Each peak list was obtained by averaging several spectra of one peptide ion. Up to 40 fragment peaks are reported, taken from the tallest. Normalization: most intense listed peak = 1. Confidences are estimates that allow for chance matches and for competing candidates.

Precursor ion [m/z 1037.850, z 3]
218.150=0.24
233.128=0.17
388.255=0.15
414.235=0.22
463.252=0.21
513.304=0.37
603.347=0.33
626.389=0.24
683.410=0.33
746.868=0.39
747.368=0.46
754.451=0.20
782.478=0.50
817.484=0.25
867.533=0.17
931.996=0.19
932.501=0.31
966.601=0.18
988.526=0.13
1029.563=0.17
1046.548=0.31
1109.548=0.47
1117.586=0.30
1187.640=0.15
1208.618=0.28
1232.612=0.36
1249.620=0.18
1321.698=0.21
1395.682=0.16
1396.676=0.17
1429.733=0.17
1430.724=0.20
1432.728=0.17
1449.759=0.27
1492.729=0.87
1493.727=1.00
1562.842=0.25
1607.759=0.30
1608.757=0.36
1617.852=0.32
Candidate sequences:
- AKDVVVAVGSN[+0.9840]FTTLDPYDAN[+0.9840]DTLSQAVAK, fairly confident
Mods: deamidation on N11 and deamidation on N21
Elemental formula: C136H215N33O50
Calculated mass: 3110.5296 Da
Intensity explained: 42%
Backbone bonds with an ion: 12 of 29
Annotation: 218.150 is y2, 388.255 is y4, 603.347 is y6, 817.484 is y8, 932.501 is y9, 1396.676 is y13, 1493.727 is y14, 747.368 is y14^2, 1608.757 is y15, 414.235 is b4, 513.304 is b5, 683.410 is b7, 782.478 is b8, 463.252 is int FTTL

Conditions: Sampled organism(s): Escherichia coli. MS/MS fragmentation: HCD.